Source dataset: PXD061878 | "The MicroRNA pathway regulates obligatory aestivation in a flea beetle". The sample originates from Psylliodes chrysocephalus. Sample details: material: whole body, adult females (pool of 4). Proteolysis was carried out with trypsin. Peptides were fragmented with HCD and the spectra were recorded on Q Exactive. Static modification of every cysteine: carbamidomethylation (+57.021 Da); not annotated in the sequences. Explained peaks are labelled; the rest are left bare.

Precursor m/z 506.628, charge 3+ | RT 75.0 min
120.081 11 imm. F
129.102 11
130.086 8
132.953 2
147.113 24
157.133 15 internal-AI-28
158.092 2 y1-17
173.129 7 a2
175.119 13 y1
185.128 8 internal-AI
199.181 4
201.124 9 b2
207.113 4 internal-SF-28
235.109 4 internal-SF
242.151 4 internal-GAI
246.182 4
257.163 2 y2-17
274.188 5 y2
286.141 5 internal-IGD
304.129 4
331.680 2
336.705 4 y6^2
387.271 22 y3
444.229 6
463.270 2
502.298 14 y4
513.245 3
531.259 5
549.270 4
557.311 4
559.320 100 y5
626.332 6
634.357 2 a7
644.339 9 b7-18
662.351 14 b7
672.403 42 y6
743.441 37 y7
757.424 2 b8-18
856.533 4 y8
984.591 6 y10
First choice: LSSFVGAIAIGDLVR
Confidence in the match: 99%
Mods: none
Theoretical neutral mass: 1516.8613 Da
Matched intensity: 79%
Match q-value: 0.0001
Protein match: T-complex protein 1 subunit beta (PSYICH_LOCUS1455, A0A9P0G3Q7)
Residues: 24-38
Organism: Psylliodes chrysocephalus
Residues the ladder does not order: L1-S2, S3-V5, G6-A7